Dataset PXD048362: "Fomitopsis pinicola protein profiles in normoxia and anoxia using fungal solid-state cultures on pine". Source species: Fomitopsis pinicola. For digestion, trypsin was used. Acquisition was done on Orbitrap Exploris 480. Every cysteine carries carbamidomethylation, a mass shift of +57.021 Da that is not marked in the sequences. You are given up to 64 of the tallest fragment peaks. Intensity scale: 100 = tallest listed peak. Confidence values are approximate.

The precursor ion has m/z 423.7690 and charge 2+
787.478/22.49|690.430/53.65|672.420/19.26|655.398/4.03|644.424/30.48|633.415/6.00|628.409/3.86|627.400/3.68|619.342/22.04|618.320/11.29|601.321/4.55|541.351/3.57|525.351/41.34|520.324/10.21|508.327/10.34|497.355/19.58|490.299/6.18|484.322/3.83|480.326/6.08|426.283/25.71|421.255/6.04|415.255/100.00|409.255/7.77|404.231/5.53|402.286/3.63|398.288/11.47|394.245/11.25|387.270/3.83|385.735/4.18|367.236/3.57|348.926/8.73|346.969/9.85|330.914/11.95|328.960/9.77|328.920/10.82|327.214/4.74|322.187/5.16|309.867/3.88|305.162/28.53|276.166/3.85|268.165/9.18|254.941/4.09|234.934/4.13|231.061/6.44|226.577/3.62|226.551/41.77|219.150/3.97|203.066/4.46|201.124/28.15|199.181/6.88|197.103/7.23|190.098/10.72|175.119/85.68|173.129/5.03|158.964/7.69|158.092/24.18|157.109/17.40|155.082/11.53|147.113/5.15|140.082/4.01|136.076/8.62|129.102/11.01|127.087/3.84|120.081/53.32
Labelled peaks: {"y(1) +R": 175.119, "y(2) +F": 322.187, "y(3) +V": 421.255, "y(4) +V": 520.324, "y(5) +L": 633.415, "y(6) +G": 690.430, "b(3) +RGL": 327.214, "b(4) +V": 426.283, "b(5) +V": 525.351, "b(6) +F": 672.420, "y(1)-H2O": 157.109, "y(1)-NH3": 158.092, "y(2)-NH3": 305.162, "y(3)-NH3": 404.231, "b(2)-NH3": 197.103, "b(4)-NH3": 409.255, "b(5)-NH3": 508.327, "b(6)-NH3": 655.398, "a(4)": 398.288, "a(5)": 497.355, "a(6)": 644.424, "precursor-NH3++": 415.255, "imm. F": 120.081}
Call: RGLVVFR (confidence 99%)
Calculated monoisotopic mass: 845.5236 Da
Error: -0.1 ppm
Bond coverage: 6 of 6
Precursor neutral mass: 845.523 Da